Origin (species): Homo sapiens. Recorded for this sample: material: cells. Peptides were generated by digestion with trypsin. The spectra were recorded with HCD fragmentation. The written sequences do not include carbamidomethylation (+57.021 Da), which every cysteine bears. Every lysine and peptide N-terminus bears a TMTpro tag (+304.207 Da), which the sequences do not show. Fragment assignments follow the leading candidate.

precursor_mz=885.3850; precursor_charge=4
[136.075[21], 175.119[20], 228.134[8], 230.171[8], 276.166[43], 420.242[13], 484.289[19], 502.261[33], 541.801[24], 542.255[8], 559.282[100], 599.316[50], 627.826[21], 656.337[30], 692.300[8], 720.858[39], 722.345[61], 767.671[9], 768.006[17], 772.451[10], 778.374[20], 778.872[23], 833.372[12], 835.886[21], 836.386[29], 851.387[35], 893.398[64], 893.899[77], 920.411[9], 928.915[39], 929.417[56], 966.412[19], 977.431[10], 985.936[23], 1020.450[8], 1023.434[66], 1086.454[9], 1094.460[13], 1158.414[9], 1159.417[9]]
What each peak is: 175.119 y_1+ +R | 276.166 y_2+ +T | 502.261 y_4+ +PE | 559.282 y_5+ +G | 722.345 y_6+ +Y | 851.387 y_7+ +E | 966.412 y_8+ +D | 1023.434 y_9+ +G | 484.289 b_3++ +KDD | 541.801 b_4++ +D | 720.858 b_8++ | 778.374 b_9++ +D | 835.886 b_10++ +D | 542.255 y_5-NH3+ | 833.372 y_7-H2O+ | 228.134 internal-NL | 136.075 Imm-Y | 778.872 b_9++ isotope | 836.386 b_10++ isotope
Likeliest peptide: KDDDGGEDDDANCNLICGDEYGPETR (fairly high)
Mods: only the fixed ones; Precursor error: -8.0 ppm; Explained intensity: 55%; Backbone bonds with an ion: 13 of 25; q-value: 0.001; Protein: ATP-dependent RNA helicase A (DHX9, Q08211); Location: 596-621; Organism: Homo sapiens; Stretches of unproven order: K1-D3, G5-D8, A11-C17, P23-E24